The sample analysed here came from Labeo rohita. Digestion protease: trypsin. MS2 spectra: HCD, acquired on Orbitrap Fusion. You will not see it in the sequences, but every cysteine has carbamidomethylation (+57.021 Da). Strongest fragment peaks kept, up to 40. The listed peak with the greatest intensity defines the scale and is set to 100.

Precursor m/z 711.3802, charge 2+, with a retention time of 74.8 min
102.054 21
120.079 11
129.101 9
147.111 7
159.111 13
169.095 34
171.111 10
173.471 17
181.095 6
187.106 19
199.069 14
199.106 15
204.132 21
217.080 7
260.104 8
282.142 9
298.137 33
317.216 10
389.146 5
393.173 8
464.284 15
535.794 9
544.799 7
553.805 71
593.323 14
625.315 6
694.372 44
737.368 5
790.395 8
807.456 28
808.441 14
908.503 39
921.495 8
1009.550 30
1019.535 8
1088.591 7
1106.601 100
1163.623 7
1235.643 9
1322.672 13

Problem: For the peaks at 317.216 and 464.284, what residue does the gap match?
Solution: They sit 147.068 apart, and that matches phenylalanine (F) (residue mass 147.068).

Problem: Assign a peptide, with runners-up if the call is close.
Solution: VSEPTTLTEFLGK
Confidence: secure

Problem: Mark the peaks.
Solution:
147.111: y_1
204.132: y_2
317.216: y_3
464.284: y_4
593.323: y_5
694.372: y_6
807.456: y_7
908.503: y_8
1009.550: y_9
1106.601: y_10
553.805: y_10^2
1235.643: y_11
1322.672: y_12
187.106: b_2
129.101: y_1-H2O
1088.591: y_10-H2O
544.799: y_10-H2O^2
169.095: b_2-H2O
298.137: b_3-H2O
159.111: a_2
171.111: LG internal
181.095: PT-H2O internal
199.069: SE-H2O internal
199.106: PT internal
217.080: SE internal
102.054: immonium E
120.079: immonium F

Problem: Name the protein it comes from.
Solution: Adenosine deaminase (H4Q32_015717, A0ABQ8LG94), residues 52 to 64; the same sequence is also encoded elsewhere (other genes: 1).

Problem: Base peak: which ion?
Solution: That peak, m/z 1106.601, is y_10: the last 10 residues (PTTLTEFLGK), charge 1+.

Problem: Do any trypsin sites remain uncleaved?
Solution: No site was missed.